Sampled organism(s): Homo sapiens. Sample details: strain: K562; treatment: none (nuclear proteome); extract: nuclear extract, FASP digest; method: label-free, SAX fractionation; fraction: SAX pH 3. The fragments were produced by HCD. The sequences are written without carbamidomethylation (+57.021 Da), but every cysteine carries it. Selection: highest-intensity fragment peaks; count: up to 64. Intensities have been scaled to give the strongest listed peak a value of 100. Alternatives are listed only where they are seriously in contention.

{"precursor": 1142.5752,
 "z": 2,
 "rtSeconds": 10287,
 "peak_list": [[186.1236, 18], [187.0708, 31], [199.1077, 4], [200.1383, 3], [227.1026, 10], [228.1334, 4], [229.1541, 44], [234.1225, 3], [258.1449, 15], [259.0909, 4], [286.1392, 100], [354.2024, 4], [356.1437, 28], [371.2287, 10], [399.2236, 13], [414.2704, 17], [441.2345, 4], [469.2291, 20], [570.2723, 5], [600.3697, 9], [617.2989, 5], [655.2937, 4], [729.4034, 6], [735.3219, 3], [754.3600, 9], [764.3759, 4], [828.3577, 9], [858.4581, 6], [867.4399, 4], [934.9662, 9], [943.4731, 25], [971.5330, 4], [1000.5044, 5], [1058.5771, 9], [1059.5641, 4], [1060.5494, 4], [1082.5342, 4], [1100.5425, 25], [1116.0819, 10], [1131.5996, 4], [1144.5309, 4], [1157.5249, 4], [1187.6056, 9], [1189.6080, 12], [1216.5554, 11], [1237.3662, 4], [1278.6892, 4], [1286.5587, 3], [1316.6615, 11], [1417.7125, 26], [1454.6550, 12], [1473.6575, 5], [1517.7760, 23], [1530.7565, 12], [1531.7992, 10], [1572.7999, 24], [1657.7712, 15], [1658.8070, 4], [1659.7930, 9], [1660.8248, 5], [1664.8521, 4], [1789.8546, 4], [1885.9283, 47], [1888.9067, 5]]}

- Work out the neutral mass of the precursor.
  2283.136 Da = 2 × (m/z − 1.00728).

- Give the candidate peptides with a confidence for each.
  * GEVLPEEITEESLEESVGKPL 99%

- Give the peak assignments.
  229.1541 y2
414.2704 y4
600.3697 y6
729.4034 y7
858.4581 y8
971.5330 y9
1058.5771 y10
1187.6056 y11
1316.6615 y12
1417.7125 y13
1885.9283 y17
943.4731 y17^2
187.0708 b2
286.1392 b3
399.2236 b4
754.3600 b7
867.4399 b8
934.9662 y17-NH3^2
258.1449 a3
371.2287 a4
186.1236 internal-GK
199.1077 internal-PE-CO
227.1026 internal-PE
259.0909 internal-EE
356.1437 internal-PEE
469.2291 internal-LPEE
570.2723 internal-PEEIT

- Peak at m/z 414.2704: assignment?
  mz=414.2704; ion=y4; description=the last 4 residues (GKPL), charge 1+